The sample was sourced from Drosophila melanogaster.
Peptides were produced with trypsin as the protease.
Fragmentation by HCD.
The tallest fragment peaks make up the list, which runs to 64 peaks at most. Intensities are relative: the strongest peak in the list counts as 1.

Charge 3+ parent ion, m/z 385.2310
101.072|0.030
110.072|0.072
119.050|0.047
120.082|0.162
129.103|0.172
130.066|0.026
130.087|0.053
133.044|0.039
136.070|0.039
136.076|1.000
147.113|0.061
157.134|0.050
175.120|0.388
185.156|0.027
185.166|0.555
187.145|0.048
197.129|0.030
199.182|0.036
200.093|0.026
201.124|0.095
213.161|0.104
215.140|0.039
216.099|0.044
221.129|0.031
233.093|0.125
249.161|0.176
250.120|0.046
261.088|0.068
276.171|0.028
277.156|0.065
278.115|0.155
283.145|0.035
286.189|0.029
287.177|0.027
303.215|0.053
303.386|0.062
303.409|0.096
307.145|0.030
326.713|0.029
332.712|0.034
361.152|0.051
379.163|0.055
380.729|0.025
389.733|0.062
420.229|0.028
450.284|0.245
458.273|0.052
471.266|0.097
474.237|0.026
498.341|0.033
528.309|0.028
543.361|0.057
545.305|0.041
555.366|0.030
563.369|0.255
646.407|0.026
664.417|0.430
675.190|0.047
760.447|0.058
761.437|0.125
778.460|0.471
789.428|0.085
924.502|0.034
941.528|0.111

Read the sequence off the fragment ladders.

The precursor at m/z 385.2310, charge 3+, has a neutral mass of 1152.671 Da.

y ladder as read from the C-terminus, with water plus a proton (19.018) as the base:
y1 175.120: +156.102 = R
y2 303.215: +128.095 = K
y3 450.284: +147.069 = F
y4 563.369: +113.085 = L/I
y5 664.417: +101.048 = T
y6 778.460: +114.043 = N
y7 941.528: +163.068 = Y
From the last y ion to the intact peptide (MH+): 212.15 = possibly L/I + V

Sequence with mass gaps: {212.15}YNTLFKR. Each L may be isoleucine.

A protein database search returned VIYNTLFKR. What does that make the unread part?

VI accounts for the 212.15 gap (calc. 212.152).
The peptide's calculated mass is 1152.666 Da.

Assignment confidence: confident
Peaks accounted for:
136.08 imm Y
185.17 a2
778.46 y6
664.42 y5
175.12 y1
563.37 y4
450.28 y3
249.16 int. IY-CO
120.08 imm F
278.12 int. YN
761.44 y6-NH3
941.53 y7
213.16 b2
471.27 y7²⁺
277.16 int. IY
389.73 y6²⁺
760.45 y6-H2O
379.16 int. YNT
303.22 y2
361.15 int. YNT-H2O
187.15 int. TL-CO
250.12 int. YN-CO
216.10 int. NT
215.14 int. TL
332.71 y5²⁺
924.50 y7-NH3
197.13 int. TL-H2O
286.19 y2-NH3
276.17 int. FK
646.41 y5-H2O
380.73 y6-H2O²⁺